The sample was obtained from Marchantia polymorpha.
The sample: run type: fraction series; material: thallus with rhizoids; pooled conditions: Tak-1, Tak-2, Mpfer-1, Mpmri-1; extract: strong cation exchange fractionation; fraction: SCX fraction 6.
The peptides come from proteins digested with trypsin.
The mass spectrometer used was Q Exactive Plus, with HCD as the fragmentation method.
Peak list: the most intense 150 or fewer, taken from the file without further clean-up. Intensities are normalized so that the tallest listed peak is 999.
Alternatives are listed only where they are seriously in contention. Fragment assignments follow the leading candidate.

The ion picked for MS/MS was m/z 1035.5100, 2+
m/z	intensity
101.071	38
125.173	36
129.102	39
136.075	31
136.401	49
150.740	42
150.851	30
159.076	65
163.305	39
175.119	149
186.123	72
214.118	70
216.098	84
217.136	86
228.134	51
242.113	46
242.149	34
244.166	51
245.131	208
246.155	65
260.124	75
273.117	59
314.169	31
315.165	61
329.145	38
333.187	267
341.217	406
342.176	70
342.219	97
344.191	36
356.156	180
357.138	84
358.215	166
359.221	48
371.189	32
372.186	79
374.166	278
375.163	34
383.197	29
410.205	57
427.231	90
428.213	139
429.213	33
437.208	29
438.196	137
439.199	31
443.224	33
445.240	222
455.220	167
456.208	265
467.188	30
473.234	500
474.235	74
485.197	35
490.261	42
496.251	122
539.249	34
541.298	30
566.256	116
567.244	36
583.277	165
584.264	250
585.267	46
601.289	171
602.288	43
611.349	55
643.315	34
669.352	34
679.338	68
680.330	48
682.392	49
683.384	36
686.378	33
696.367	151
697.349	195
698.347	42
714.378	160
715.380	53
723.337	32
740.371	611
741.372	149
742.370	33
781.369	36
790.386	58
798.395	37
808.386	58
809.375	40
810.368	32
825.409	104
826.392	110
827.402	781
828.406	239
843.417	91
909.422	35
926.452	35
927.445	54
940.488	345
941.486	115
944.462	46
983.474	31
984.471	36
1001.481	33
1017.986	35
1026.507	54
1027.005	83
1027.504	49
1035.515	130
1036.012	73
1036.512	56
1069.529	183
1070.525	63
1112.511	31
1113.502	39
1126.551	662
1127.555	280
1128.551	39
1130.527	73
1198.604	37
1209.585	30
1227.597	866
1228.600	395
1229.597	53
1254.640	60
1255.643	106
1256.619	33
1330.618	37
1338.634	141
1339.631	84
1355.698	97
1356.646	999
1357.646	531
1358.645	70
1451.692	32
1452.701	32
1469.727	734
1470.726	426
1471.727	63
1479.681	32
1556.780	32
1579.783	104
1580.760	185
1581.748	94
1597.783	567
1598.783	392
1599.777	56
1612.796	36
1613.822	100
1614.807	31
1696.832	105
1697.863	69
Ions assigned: y(12) at 1356.646, y(11) at 1227.597, y(7) at 827.402, y(13) at 1469.727, y(10) at 1126.551, y(6) at 740.371, y(14) at 1597.783, y(12) isotope at 1357.646, b(5) at 473.234, y(13) isotope at 1470.726, y(11) isotope at 1228.600, y(14) isotope at 1598.783, y(8) at 940.488, y(10) isotope at 1127.555, b(4) at 374.166, y(3) at 333.187, b(5)-NH3 at 456.208, b(6)-NH3 at 584.264, y(7) isotope at 828.406, a(5) at 445.240, b(7)-NH3 at 697.349, y(14)-NH3 at 1580.760, y(9) at 1069.529, b(4)-H2O at 356.156, b(6) at 601.289, b(5)-H2O at 455.220, b(6)-H2O at 583.277, b(7) at 714.378, b(7)-H2O at 696.367, y(6) isotope at 741.372, y(1) at 175.119, y(12)-H2O at 1338.634, precursor^2 at 1035.515, y(4) at 496.251, internal-PFYSA at 566.256, y(8) isotope at 941.486, b(8)-NH3 at 826.392, b(8)-H2O at 825.409, y(14)-H2O at 1579.783, b(8) at 843.417, b(4)-NH3 at 357.138, y(12)-H2O isotope at 1339.631, internal-TN at 216.098, precursor-H2O^2 isotope at 1027.005, internal-GTNV at 372.186, b(3) at 260.124, b(5) isotope at 474.235, b(11) at 1130.527, precursor^2 isotope at 1036.012, internal-NV-CO at 186.123, internal-NVQ at 342.176, y(12) 2nd isotope at 1358.645, internal-NV at 214.118, y(2) at 246.155, b(2) at 159.076, y(9) isotope at 1070.525, y(13) 2nd isotope at 1471.727, internal-TNV at 315.165, internal-GTN at 273.117, y(14)-H2O^2 at 790.386, precursor^2 2nd isotope at 1036.512, y(14) 2nd isotope at 1599.777, precursor-H2O^2 at 1026.507, b(9)-NH3 at 927.445, b(7) isotope at 715.380, y(11) 2nd isotope at 1229.597, internal-VQ at 228.134, precursor-H2O^2 2nd isotope at 1027.504, b(9) at 944.462, b(6)-NH3 isotope at 585.267, b(3)-H2O at 242.113, b(6) isotope at 602.288, b(7)-NH3 isotope at 698.347, b(11)-NH3 at 1113.502, y(10) 2nd isotope at 1128.551, Q immonium at 101.071, b(10)-H2O isotope at 984.471, b(9)-H2O at 926.452, internal-QL at 242.149, y(5) at 643.315, a(7) at 686.378, b(10) at 1001.481, y(6) 2nd isotope at 742.370, internal-TNVQ at 443.224, internal-QLE at 371.189, y(7)-NH3 at 810.368, y(6)-NH3 at 723.337, b(11)-H2O at 1112.511, Y immonium at 136.075, b(10)-H2O at 983.474, y(11)-H2O at 1209.585
Candidates, best first:
1. TGTNVQLETGEISPFYSAR (prob. 99%)
Mods: none; Chemical formula: C90H140N24O32; Monoisotopic mass: 2069.0065 Da; Mass error: -0.5 ppm; Bond coverage: 17 of 18; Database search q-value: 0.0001; Species: Marchantia polymorpha; Observed mass: 2069.005 Da; Order taken from the database: T1-G2
Probably mixed in: MIIVGSITGNSNTVAGNVPPK, 2+, precursor 1035.06. Ions: y(2) at 244.166, b(2) at 245.131, y(3) at 341.217, b(3) at 358.215, y(6) at 611.349, y(13) at 1254.640